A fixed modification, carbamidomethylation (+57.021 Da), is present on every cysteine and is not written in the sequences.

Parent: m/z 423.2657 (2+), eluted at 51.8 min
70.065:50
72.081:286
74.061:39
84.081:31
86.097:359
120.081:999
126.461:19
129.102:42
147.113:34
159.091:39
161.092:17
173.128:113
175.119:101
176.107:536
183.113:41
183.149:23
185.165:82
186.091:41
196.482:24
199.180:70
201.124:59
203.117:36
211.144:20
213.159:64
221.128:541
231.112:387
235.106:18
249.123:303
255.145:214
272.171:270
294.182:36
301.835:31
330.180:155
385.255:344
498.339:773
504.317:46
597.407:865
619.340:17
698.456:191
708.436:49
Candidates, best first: {"FTVLIPR": 0.99}
Modified residues: none
Molecular formula: C41H68N10O9
Share of listed intensity explained: 85%
Bonds covered: 6 of 6
Protein's organism: Sordaria macrospora
Measured neutral mass: 844.517 Da
Stretches of unproven order: none
Peak identities: y1 175.119, y2 272.171, y3 385.255, y4 498.339, y5 597.407, y6 698.456, b2 249.123, y2-NH3 255.145, b2-H2O 231.112, b3-H2O 330.180, a2 221.128, internal-TV-CO 173.128, internal-TV-H2O 183.113, internal-IP-CO 183.149, internal-VL-CO 185.165, internal-TV 201.124, internal-IP 211.144, internal-VL 213.159, immonium P 70.065, immonium V 72.081, immonium T 74.061, immonium L/I 86.097, immonium F 120.081

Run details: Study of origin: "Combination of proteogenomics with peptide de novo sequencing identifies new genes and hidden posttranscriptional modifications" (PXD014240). The origin of the sample is Sordaria macrospora. Sample conditions: strain: R19027 (wild type); genotype: wild type; genome: PRJNA391581; material: mycelium; time: 7 days; medium: BMM liquid medium; method: trypsin digestion, pH 8. The proteins had been digested by trypsin.